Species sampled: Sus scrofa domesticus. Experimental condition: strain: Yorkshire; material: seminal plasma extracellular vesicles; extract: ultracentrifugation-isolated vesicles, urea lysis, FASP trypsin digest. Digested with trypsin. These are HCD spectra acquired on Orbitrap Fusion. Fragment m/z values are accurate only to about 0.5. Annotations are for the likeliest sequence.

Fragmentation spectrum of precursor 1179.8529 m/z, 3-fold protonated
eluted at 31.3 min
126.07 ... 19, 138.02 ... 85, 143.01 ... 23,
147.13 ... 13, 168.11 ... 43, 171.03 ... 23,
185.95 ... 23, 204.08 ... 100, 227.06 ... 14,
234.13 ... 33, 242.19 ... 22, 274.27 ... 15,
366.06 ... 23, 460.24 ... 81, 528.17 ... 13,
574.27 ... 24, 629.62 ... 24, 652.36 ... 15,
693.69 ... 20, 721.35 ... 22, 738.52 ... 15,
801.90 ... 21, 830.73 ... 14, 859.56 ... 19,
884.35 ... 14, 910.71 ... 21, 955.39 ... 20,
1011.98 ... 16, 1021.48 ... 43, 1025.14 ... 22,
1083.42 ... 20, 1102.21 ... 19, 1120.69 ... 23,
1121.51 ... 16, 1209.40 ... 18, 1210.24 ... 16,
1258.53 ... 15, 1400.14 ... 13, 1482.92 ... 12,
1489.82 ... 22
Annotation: a2 = 143.01; y1 = 147.13; b2 = 171.03; y2 = 234.13; b3 = 242.19; y4 = 460.24; y5 = 574.27; b12^2 = 629.62; a7 = 652.36; y6 = 721.35; y16^2 = 859.56; b9 = 884.35; b17^2 = 910.71; y8 = 955.39; b10 = 1021.48; b19^2 = 1025.14; y10 = 1083.42; y22^2 = 1209.40; y23^2 = 1258.53
First choice: GLAEGDHGFHVHQFGDN[Deamidated]TQGC[Carbamidomethyl]TSAGPHFNPESK isolated at M+1
Chance of being right: 85%
Other possibilities: something else (15%)
Mods: deamidation on N17 and carbamidomethylation on C21 | Formula: C151H214N46O52S | Monoisotopic mass: 3535.5236 Da | Backbone bonds with an ion: 15 of 32 | Protein: Superoxide dismutase [Cu-Zn] (SOD1, P04178) | Neutral mass: 3536.537 Da (M+1 peak)